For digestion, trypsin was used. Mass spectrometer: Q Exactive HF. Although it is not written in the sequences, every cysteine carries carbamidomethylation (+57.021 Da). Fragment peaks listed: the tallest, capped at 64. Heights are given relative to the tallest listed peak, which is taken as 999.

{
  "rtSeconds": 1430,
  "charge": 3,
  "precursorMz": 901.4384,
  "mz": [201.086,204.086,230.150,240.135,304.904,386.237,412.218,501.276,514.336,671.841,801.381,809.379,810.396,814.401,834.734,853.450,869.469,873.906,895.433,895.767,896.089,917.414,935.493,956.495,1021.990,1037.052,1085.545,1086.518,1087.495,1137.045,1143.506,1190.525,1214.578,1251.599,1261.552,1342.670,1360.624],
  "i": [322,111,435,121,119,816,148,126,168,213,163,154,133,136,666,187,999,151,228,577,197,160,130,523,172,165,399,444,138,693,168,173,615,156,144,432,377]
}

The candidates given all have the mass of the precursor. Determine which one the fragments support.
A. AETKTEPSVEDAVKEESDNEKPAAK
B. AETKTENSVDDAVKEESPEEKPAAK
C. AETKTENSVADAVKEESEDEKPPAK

AETKTENSVDDAVKEESPEEKPAAK, labeled B.

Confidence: near certain
Interpreted peaks: y4 = 386.24, y5 = 514.34, y8 = 869.47, y9 = 956.50, y10 = 1085.55, y11 = 1214.58, y12 = 1342.67, y12^2 = 671.84, y15^2 = 814.40, y19^2 = 1021.99, y20^2 = 1086.52, y21^2 = 1137.05, y23^2 = 1251.60, b2 = 201.09, b11 = 1190.53, b12 = 1261.55, b13 = 1360.62, b15^2 = 809.38, b16^2 = 873.91, b17^2 = 917.41, b4-H2O = 412.22, prec-H2O^3 = 895.43, prec-NH3^3 = 895.77, TK internal = 230.15, PAA internal = 240.14